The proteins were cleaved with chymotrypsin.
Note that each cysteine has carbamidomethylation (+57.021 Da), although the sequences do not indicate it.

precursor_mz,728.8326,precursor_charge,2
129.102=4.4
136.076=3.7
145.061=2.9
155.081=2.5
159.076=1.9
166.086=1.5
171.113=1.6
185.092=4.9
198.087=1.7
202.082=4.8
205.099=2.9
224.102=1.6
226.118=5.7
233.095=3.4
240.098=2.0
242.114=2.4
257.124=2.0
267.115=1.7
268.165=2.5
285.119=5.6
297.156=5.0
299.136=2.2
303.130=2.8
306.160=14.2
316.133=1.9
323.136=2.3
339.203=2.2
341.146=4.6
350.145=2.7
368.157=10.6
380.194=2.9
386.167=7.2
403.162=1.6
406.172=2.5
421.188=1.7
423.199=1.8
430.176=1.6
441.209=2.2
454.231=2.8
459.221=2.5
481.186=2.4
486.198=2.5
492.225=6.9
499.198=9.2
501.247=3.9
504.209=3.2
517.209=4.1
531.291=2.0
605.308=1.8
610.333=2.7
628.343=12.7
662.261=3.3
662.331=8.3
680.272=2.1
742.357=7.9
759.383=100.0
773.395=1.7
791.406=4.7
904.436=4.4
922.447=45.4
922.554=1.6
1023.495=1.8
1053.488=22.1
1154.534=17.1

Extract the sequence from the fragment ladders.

Converting the precursor at m/z 728.8326 (2+) to neutral mass gives 1455.651 Da.

y ions, from the C-terminus, starting at water plus a proton (19.018):
y2 306.160: +287.142 = a gap consistent with M + R, or T + W
y3 421.188: +115.028 = D
y4 492.225: +71.037 = A
y5 605.308: +113.083 = L/I
y6 662.331: +57.023 = G
y7 759.383: +97.052 = P
y8 922.447: +163.064 = Y
y9 1053.488: +131.041 = M
y10 1154.534: +101.046 = T
Gap between the last y ion and the whole peptide (MH+): 302.12 = an unread stretch

We read the b series from the N-terminus, starting from a proton (1.007):
b2 145.061: +144.054 = a gap consistent with G + S
b3 202.082: +57.021 = G
b4 303.130: +101.048 = T

Reading, N- to C-terminus: {144.054}GTTMYPGLAD{287.142} (unresolved stretches are given as masses). L = Leu or Ile.

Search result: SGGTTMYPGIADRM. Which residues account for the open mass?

SG weighs 144.053, for the gap of 144.054.
RM weighs 287.142, for the gap of 287.142.
Whole peptide: calculated 1455.649 Da, measured 1455.651.

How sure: confident
Labelled peaks: Imm-Y = 136.076; b2 = 145.061; int. PG = 155.081; int. GT = 159.076; int. GI = 171.113; b3 = 202.082; int. TM-CO = 205.099; int. TM = 233.095; int. PGI = 268.165; b4-H2O = 285.119; b4 = 303.130; y2 = 306.160; int. PGIA = 339.203; y7(2+) = 380.194; b5-H2O = 386.167; y3 = 421.188; int. PGIAD = 454.231; y4 = 492.225; b6-H2O = 517.209; y5 = 605.308; int. PGIADR = 610.333; y6 = 662.331; b7-H2O = 680.272; y7-NH3 = 742.357; y7 = 759.383; y8-H2O = 904.436; y8 = 922.447; y9 = 1053.488; y10 = 1154.534